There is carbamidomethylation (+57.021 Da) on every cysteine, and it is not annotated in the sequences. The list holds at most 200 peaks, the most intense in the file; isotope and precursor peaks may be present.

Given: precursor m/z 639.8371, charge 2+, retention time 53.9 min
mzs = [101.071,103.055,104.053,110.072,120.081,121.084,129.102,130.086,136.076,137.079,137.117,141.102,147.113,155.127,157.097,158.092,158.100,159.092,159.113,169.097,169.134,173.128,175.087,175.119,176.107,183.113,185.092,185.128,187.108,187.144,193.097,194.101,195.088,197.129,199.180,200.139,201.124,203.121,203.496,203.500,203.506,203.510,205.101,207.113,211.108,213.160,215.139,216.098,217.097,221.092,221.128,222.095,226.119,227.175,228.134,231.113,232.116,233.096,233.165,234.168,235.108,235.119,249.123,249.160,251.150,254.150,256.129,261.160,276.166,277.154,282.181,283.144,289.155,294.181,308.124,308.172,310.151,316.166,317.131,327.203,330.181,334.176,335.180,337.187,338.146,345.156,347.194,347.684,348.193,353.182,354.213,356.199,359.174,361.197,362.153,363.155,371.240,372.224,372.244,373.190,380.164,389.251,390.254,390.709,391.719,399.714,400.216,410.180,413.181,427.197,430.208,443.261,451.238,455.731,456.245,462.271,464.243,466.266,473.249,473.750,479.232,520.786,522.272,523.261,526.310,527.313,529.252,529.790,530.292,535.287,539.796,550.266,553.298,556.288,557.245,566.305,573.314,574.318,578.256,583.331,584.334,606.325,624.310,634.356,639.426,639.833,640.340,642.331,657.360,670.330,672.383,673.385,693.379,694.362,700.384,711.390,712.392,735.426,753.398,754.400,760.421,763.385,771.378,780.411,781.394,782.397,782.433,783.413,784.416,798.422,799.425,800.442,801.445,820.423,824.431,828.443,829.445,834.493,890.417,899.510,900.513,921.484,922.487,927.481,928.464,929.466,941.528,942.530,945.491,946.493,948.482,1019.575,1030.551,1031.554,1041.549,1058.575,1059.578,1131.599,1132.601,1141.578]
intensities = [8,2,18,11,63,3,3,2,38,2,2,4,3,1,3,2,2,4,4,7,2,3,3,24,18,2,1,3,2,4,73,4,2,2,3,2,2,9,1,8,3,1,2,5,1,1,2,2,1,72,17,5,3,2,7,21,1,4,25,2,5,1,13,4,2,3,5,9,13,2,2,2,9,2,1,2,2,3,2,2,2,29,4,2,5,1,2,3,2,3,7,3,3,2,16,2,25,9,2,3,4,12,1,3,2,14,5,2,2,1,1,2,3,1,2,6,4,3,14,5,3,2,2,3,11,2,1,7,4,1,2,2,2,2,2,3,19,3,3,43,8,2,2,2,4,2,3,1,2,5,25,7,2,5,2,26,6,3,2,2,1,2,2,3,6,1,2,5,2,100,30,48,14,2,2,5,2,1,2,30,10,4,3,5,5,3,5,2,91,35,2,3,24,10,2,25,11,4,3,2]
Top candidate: GYLFSQGHLTR
Confidence in the match: 0.90
PTMs: none
Molecular formula: C58H87N17O16
Theoretical neutral mass: 1277.6517 Da
Mass error: +6.2 ppm
Matched intensity: 63%
From protein: Double-stranded RNA-specific adenosine deaminase (ADAR, P55265)
Position in protein: 1068-1078
Measured neutral mass: 1277.660 Da
Order taken from the database: G1-Y2
Peak annotations: 175.119 y1; 276.166 y2; 389.251 y3; 526.310 y4; 583.331 y5; 711.390 y6; 356.199 y6^2; 798.422 y7; 399.714 y7^2; 945.491 y8; 473.249 y8^2; 1058.575 y9; 529.790 y9^2; 221.092 b2; 334.176 b3; 890.417 b8; 158.092 y1-17; 371.240 y3-18; 372.224 y3-17; 566.305 y5-17; 693.379 y6-18; 694.362 y6-17; 347.194 y6-18^2; 347.684 y6-17^2; 780.411 y7-18; 781.394 y7-17; 390.709 y7-18^2; 927.481 y8-18; 928.464 y8-17; 464.243 y8-18^2; 1041.549 y9-17; 520.786 y9-18^2; 316.166 b3-18; 550.266 b5-18; 193.097 a2; 639.833 p^2; 187.144 int LT-28; 195.088 int GH; 197.129 int LT-18; 207.113 int FS-28; 215.139 int LT; 216.098 int SQ; 217.097 int FS-18; 233.165 int LF-28; 235.108 int FS; 249.160 int YL-28; 251.150 int HL; 261.160 int LF; 277.154 int YL; 308.172 int GHL; 330.181 int LFS-18; 348.193 int LFS; 410.180 int SQGH; 101.071 imm Q; 110.072 imm H; 120.081 imm F; 136.076 imm Y; 121.084 imm F iso1; 137.079 imm Y iso1; 194.101 a2 iso1; 222.095 b2 iso1; 234.168 int LF-28 iso1; 335.180 b3 iso1; 372.244 y3-18 iso1; 390.254 y3 iso1; 400.216 y7^2 iso1; 473.750 y8^2 iso1; 527.313 y4 iso1; 530.292 y9^2 iso1; 584.334 y5 iso1; 640.340 p^2 iso1; 712.392 y6 iso1; 782.397 y7-17 iso1; 799.425 y7 iso1; 929.466 y8-17 iso1; 946.493 y8 iso1; 1059.578 y9 iso1

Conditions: The sample was prepared from Homo sapiens. Experimental condition: strain: HEK293; material: cells; method: SILAC labelling; fraction: 13. How were the ions fragmented? By HCD.